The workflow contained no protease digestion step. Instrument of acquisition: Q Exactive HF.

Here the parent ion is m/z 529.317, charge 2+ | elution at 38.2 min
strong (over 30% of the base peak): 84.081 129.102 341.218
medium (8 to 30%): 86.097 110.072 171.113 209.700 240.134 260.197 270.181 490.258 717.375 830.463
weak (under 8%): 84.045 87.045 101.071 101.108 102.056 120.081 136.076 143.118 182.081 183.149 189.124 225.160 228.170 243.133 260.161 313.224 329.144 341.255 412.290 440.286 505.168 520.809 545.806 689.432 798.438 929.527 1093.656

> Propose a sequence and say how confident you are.
1. KVIEEAQKL - near certain, 99%

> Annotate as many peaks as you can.
imm. E-H2O: 84.045
imm. K-NH3: 84.081
imm. L/I: 86.097
imm. Q: 101.071
a1: 101.108
imm. E: 102.056
b2: 228.170
y2: 260.197
b3: 341.255
precursor-NH3++: 520.809
y6: 717.375
b7: 798.438
y7: 830.463
y8: 929.527

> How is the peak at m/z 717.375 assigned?
You are looking at y6 at m/z 717.375, which corresponds to the last 6 residues (EEAQKL), charge 1+.

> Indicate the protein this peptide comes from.
Cortactin-binding protein 2 (CTTNBP2, Q8WZ74), residues 184 to 192.